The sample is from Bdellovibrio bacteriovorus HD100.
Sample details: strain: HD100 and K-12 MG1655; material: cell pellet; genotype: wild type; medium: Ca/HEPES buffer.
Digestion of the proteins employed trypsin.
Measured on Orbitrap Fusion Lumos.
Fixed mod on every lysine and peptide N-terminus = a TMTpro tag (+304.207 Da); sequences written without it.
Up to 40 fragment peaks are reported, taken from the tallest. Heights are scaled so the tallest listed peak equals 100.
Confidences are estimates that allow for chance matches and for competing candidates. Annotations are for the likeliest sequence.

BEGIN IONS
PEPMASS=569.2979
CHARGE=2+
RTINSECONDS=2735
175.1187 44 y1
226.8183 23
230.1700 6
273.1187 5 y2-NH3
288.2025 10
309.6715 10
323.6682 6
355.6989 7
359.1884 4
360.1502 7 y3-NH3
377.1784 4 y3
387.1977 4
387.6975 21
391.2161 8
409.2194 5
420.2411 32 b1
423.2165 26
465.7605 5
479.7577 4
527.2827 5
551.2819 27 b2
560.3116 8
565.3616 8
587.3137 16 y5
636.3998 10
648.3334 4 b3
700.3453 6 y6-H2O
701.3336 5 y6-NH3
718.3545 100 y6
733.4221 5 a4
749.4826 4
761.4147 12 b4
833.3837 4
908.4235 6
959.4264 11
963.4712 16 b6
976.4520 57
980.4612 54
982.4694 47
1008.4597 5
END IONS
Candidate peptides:
1. DMPLSDR: 98%
Modified residues: only the fixed ones
Elemental formula: C41[13C]7H81N11[15N]2O16S
Precursor mass error: -0.7 ppm
Matched intensity: 44%
Species: Bdellovibrio bacteriovorus
Measured neutral mass: 1136.581 Da
Residues the ladder does not order: S5-D6